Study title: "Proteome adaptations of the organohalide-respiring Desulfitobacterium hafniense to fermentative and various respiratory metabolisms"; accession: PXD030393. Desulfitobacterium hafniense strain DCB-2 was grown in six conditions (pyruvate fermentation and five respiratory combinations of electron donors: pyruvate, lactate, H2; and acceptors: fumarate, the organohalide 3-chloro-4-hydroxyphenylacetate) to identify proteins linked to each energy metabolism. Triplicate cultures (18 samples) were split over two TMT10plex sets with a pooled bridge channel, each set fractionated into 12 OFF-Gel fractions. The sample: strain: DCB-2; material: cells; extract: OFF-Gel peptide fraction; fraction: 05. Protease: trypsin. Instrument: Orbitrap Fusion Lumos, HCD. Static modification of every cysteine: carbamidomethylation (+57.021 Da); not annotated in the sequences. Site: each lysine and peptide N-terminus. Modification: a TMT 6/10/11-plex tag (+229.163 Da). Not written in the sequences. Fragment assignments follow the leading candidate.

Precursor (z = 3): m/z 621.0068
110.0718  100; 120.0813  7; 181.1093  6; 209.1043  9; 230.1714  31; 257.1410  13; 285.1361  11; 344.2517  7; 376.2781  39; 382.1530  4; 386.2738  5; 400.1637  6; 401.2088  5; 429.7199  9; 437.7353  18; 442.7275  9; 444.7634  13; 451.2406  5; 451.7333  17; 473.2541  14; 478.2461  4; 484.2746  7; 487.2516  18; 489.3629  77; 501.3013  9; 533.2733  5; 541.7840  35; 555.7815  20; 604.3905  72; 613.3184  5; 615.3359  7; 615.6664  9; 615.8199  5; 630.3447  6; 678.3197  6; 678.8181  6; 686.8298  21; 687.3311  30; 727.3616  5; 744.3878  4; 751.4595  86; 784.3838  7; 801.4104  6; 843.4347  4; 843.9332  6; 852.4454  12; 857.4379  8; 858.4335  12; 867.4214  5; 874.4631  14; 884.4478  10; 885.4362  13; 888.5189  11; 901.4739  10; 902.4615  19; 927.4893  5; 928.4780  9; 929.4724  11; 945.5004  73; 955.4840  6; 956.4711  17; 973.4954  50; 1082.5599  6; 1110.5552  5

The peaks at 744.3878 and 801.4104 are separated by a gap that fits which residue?
With a residue mass of 57.0215, glycine (G) matches the gap of 57.0226.

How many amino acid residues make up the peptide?
The peptide has 12 residues.

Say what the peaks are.
110.07 = imm. H | 751.46 = y4 | 489.36 = y2 | 945.50 = a7 | 604.39 = y3 | 973.50 = b7 | 376.28 = y1 | 230.17 = cleaved tag | 687.33 = b10++ isotope | 686.83 = b10++ | 555.78 = b8++ | 902.46 = b6 | 487.25 = b7++ | 956.47 = b7-NH3 | 451.73 = b6++ | 874.46 = a6 | 444.76 = y5++ | 885.44 = b6-NH3 | 257.14 = HF-CO internal | 888.52 = y5 | 285.14 = HF internal | 884.45 = b6-H2O | 615.67 = p-NH3+++ isotope | 442.73 = b6-H2O++ | 501.30 = b2 | 209.10 = AH internal | 484.27 = b2-NH3 | 615.34 = p-NH3+++ | 784.38 = b5-NH3 | 120.08 = imm. F | 678.82 = b10-NH3++ isotope | 400.16 = HFD internal | 181.11 = AH-CO internal | 955.48 = b7-H2O | 630.34 = b3 | 1082.56 = a8 | 801.41 = b5 | 678.32 = b10-NH3++ | 386.27 = b1 | 613.32 = b3-NH3 | 401.21 = b5++ | 727.36 = b4-NH3 | 1110.56 = b8 | 744.39 = b4 | 478.25 = b7-H2O++

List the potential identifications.
RDENGTAHFDLK
Assignment confidence: 99%